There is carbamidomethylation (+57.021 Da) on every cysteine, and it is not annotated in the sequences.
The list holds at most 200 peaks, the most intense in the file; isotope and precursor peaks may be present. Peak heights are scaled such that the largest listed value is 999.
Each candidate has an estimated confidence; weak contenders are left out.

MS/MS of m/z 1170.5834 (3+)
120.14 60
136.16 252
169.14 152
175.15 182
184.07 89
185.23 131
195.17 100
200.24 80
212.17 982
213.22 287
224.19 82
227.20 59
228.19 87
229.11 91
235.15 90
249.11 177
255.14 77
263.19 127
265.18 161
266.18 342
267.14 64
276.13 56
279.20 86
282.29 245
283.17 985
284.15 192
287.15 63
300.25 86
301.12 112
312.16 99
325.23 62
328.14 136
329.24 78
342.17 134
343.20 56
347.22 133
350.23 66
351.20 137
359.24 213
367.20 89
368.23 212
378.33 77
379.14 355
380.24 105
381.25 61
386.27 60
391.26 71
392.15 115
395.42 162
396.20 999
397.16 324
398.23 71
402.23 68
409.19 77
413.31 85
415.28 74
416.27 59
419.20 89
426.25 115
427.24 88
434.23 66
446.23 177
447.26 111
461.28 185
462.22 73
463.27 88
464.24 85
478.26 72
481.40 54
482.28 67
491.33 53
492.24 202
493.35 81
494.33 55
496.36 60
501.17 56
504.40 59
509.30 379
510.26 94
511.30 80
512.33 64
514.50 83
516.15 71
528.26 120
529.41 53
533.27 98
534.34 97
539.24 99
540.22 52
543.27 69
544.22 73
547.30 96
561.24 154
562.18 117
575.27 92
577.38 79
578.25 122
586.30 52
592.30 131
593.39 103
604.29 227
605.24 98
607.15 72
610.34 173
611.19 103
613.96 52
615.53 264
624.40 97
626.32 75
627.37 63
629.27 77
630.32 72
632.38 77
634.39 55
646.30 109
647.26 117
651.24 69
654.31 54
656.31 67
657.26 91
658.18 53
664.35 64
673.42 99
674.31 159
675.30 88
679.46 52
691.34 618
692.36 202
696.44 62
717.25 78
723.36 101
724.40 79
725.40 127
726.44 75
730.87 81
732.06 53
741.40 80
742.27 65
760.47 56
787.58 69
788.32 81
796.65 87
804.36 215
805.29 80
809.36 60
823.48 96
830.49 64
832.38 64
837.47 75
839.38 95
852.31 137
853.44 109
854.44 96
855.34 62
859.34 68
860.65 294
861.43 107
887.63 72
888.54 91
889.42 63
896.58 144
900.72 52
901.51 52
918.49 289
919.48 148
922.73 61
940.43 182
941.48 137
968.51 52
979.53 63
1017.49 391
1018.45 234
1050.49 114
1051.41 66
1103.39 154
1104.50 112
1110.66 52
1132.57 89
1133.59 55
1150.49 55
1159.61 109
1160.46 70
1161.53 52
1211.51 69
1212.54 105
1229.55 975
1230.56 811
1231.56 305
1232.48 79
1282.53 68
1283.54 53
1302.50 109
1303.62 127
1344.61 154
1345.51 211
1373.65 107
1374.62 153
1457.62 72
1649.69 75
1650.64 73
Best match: NPALITMFDRPTFSAGAVYIDPDVNISGTSPSR (secure)
Formula: C155H241N41O50S
Theoretical neutral mass: 3508.7297 Da
Precursor mass error: -0.4 ppm
Share of listed intensity explained: 48%
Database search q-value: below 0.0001
Neutral mass: 3508.728 Da
Labelled peaks: 120.14: imm F, 136.16: imm Y, 175.15: y1+, 184.07: a2+, 212.17: b2+, 266.18: b3-NH3+, 283.17: b3+, 342.17: y3-NH3+, 359.24: y3+, 368.23: a4+, 379.14: b4-NH3+, 380.24: b4-NH3+ isotope, 396.20: b4+, 397.16: b4+ isotope, 446.23: y4+, 491.33: b5-H2O+, 492.24: b5-NH3+, 493.35: b5-NH3+ isotope, 509.30: b5+, 510.26: b5+ isotope, 547.30: y5+, 586.30: y6-H2O+, 592.30: b6-H2O+, 604.29: y6+, 605.24: y6+ isotope, 610.34: b6+, 615.53: y12++, 674.31: y7-NH3+, 675.30: y7-NH3+ isotope, 691.34: y7+, 692.36: y7+ isotope, 723.36: b7-H2O+, 741.40: b7+, 804.36: y8+, 805.29: y8+ isotope, 860.65: y16++ or b16++, 888.54: b8+, 889.42: b8+ isotope, 918.49: y9+, 919.48: y9+ isotope, 1017.49: y10+, 1018.45: y10+ isotope, 1132.57: y11+, 1133.59: y11+ isotope, 1159.61: b10+, 1160.46: b10+ isotope, 1212.54: y12-NH3+, 1229.55: y12+, 1230.56: y12+ isotope, 1344.61: y13+, 1457.62: y14+

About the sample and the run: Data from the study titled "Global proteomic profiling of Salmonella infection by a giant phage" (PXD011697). Recorded for this sample: organism: Salmonella enterica serovar Typhimurium; material: cells; medium: M9CA medium with glucose. Protease for the digest: trypsin. Instrument | Orbitrap Fusion Lumos. Low-resolution MS/MS; allow 0.5 m/z on fragment masses.